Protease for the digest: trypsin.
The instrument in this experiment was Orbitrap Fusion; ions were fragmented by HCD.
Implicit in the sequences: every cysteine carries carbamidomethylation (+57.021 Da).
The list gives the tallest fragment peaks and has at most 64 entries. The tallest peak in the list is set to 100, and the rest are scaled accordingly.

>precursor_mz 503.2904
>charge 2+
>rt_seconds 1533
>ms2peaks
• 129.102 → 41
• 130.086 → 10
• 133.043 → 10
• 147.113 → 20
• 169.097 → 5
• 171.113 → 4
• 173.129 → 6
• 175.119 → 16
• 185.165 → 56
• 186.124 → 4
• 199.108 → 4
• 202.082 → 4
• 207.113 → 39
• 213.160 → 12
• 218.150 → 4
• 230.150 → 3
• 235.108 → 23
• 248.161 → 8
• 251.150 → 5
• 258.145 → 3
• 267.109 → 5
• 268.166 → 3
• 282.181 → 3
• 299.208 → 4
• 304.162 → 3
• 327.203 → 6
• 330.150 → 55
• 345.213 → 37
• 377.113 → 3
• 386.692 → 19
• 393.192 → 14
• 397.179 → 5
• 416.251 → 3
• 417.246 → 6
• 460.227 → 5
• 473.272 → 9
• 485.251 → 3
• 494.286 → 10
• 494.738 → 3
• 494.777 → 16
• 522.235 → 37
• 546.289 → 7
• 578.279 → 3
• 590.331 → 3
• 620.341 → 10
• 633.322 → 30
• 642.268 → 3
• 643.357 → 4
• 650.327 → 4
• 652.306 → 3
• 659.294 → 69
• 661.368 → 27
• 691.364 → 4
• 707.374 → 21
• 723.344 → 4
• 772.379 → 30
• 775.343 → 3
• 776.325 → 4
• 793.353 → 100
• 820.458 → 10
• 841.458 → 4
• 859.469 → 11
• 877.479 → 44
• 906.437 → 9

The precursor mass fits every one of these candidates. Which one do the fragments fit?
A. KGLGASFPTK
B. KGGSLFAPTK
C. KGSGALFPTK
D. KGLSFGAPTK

Result: D, KGLSFGAPTK. Tally of matched b and y ions: 10 for A, 10 for B, 8 for C and 14 for D.

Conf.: almost certain
Peaks accounted for: {"877.479": "y9", "129.102": "y1-H2O", "345.213": "y3", "661.368": "b7", "707.374": "y7", "147.113": "y1", "494.777": "prec-NH3++", "859.469": "b9", "820.458": "y8", "494.286": "prec-H2O++", "620.341": "y6", "130.086": "y1-NH3", "473.272": "y5", "248.161": "y2", "327.203": "y3-H2O", "169.097": "b2-NH3", "186.124": "b2", "299.208": "b3", "841.458": "b9-H2O", "643.357": "b7-H2O", "416.251": "y4", "590.331": "b6", "282.181": "b3-NH3", "230.150": "y2-H2O", "258.145": "int GLS"}
Probably mixed in: SFIHESMR, charge 2, m/z 503.74; its peaks: y1 175.119, b2 235.108, y3 393.192, b4 485.251, y4 522.235, y5 659.294, y6 772.379